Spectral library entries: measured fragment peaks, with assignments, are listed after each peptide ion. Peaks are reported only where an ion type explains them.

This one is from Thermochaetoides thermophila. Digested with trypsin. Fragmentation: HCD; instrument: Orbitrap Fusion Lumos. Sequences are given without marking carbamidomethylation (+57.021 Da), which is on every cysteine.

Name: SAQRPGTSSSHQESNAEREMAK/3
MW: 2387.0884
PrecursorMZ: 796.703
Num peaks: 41
218.150 11 y2+
349.190 5 y3+
443.235 19 b4+
539.753 7 b11-H2O++
548.760 28 b11++
603.783 5 b12-H2O++
612.789 49 b12++
634.335 12 y5+
637.792 6 y11-H2O++
646.798 9 y11++
677.310 28 b13++
711.819 9 b14-H2O++
715.327 16 y12++
720.829 9 b14++
763.376 10 y6+
768.843 5 b15-H2O++
777.848 7 b15++
790.699 45 parent-H2O+++
791.030 100 parent-NH3+++
813.366 8 b16++
834.411 13 y7+
844.424 5 a9+
872.422 17 b9+
877.889 8 b17++
931.457 17 a10+
941.442 11 b10-H2O+
948.456 21 y8+
959.454 54 b10+
964.928 8 y18-NH3++
973.436 25 y18++
1020.459 11 b19++
1035.489 48 y9+
1042.975 5 y19-NH3++
1077.467 5 b20-NH3++
1085.979 13 b20++
1096.512 32 b11+
1121.502 15 b21++
1146.513 12 y10-H2O+
1164.529 62 y10+
1275.558 6 y11-NH3+
1292.590 38 y11+
Match probability: 99%

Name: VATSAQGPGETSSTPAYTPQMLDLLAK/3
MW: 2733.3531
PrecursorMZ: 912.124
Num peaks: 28
218.149 9 y2+
226.118 15 int. PQ
332.160 14 int. PAY
341.145 12 int. GPGE
341.180 8 b4-H2O+
412.221 8 b5-H2O+
433.207 9 int. TPAY
444.317 10 y4+
506.281 7 y9-NH3++
514.794 32 y9++
540.280 8 b6-H2O+
558.286 11 b6+
559.349 7 y5+
585.269 16 int. PQMLD
672.425 12 y6+
730.893 12 y13++
803.467 15 y7+
898.424 9 b10+
931.528 9 y8+
999.478 8 b11+
1028.580 100 y9+
1129.627 36 y10+
1256.569 7 b14-H2O+
1274.582 10 b14+
1292.693 29 y11+
1363.732 12 y12+
1442.773 9 y13-H2O+
1460.781 49 y13+
Match probability: 99%